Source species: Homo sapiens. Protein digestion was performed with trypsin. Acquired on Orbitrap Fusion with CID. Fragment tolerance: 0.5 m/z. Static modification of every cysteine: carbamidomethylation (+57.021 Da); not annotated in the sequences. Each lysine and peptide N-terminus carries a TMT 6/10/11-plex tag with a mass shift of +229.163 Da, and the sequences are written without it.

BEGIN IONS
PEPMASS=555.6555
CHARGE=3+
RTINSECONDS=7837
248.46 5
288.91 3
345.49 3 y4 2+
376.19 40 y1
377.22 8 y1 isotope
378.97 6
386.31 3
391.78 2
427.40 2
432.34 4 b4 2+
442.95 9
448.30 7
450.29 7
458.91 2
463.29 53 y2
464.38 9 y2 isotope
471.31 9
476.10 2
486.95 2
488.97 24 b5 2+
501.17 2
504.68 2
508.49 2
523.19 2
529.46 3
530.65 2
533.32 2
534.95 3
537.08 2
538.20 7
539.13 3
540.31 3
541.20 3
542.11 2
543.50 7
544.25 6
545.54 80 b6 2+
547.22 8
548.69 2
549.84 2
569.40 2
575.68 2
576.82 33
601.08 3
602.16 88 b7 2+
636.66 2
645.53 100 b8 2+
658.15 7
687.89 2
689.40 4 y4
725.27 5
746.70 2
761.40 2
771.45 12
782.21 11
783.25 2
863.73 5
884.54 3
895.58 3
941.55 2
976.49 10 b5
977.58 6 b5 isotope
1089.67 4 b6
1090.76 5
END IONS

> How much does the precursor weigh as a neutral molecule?
1663.945 Da, from (m/z − 1.00728) × 3.

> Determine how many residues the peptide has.
9 residues long.

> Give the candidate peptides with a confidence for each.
{"CYFYLLISK": "probable"}

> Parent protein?
BRCA2 and CDKN1A-interacting protein (BCCIP, Q9P287), residues 216 to 224.

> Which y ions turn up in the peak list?
y1, y2 and y4.